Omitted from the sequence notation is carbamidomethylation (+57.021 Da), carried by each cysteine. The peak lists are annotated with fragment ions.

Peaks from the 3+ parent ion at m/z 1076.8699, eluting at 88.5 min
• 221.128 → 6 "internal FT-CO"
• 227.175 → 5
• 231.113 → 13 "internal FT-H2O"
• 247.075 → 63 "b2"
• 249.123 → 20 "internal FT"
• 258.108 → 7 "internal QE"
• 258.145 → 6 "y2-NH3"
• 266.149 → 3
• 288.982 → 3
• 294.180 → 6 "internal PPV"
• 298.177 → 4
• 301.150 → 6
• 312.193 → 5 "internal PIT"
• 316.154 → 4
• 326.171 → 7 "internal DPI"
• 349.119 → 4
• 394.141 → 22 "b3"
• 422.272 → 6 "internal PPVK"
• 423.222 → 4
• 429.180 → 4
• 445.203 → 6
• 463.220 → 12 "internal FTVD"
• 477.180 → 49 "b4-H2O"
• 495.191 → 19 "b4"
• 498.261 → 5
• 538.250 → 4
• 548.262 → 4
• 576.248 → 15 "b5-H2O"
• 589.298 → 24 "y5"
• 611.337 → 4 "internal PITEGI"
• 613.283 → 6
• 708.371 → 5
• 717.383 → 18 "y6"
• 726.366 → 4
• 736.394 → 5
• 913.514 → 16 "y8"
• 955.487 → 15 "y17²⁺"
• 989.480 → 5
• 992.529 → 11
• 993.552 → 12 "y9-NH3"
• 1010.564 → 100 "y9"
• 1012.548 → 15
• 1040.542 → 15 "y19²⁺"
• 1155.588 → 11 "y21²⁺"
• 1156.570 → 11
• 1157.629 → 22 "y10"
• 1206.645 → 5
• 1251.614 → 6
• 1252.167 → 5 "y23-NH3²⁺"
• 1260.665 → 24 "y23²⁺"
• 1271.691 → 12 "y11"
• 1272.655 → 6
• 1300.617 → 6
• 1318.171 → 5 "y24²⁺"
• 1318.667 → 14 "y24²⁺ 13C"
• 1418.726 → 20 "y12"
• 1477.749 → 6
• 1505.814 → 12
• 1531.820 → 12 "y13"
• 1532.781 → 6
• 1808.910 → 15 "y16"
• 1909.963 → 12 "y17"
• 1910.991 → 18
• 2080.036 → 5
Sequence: DMFTVDPITEGITGGYLFNFPPVKGQEQK
Match confidence: almost certain
Modified residues: none | Formula: C148H222N34O45S | Calculated monoisotopic mass: 3227.5849 Da | Cleavages seen: 17 of 28 | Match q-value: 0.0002 | Observed mass: 3227.588 Da | Order not shown by the fragments: D1-M2, P7-I8, T9-E10, G11-I12, G14-Y16, P22-V23, G25-K29

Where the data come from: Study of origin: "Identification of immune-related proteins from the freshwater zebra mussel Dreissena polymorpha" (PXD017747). This sample is of Dreissena polymorpha origin. Protease: trypsin. Data were collected on Q Exactive HF.